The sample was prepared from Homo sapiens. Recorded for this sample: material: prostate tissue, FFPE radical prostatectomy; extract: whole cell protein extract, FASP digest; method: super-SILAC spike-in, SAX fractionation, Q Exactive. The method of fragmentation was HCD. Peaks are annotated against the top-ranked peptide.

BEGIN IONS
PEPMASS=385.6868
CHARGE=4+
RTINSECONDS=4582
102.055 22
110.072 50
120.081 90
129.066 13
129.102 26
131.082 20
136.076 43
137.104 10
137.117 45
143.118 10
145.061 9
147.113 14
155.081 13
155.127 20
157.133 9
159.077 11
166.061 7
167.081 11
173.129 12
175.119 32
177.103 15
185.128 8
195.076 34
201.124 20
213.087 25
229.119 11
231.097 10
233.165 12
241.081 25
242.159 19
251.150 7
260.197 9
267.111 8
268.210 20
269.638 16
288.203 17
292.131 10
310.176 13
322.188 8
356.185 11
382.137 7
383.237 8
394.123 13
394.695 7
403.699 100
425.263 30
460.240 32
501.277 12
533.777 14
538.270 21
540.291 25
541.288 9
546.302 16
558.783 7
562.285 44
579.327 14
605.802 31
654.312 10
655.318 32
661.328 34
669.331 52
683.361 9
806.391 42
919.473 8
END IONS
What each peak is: 175.119 (y1 +R) | 288.203 (y2 +L) | 425.263 (y3 +H) | 540.291 (y4 +D) | 669.331 (y5 +E) | 806.391 (y6 +H) | 403.699 (y6++) | 919.473 (y7 +I) | 460.240 (y7++) | 533.777 (y8++ +F) | 356.185 (y8+++) | 562.285 (y9++ +G) | 605.802 (y10++ +S) | 394.695 (y6-H2O++) | 241.081 (b2-H2O) | 102.055 (a1) | 231.097 (a2) | 131.082 (AS-CO internal) | 145.061 (SG internal) | 159.077 (AS internal) | 251.150 (IH internal) | 267.111 (HE internal) | 292.131 (SGF internal) | 382.137 (HED internal) | 110.072 (imm. H) | 120.081 (imm. F)
Best match: EEASGFIHEDHLR 0.99
Modifications: none
Formula: C66H98N20O23
Theoretical neutral mass: 1538.7114 Da
Share of listed intensity explained: 53%
Bonds covered: 10 of 12
Protein match: Myosin regulatory light polypeptide 9 (MYL9, P24844)
Species: Homo sapiens
Observed mass: 1538.718 Da
Residues whose order the peaks leave open: E1-A3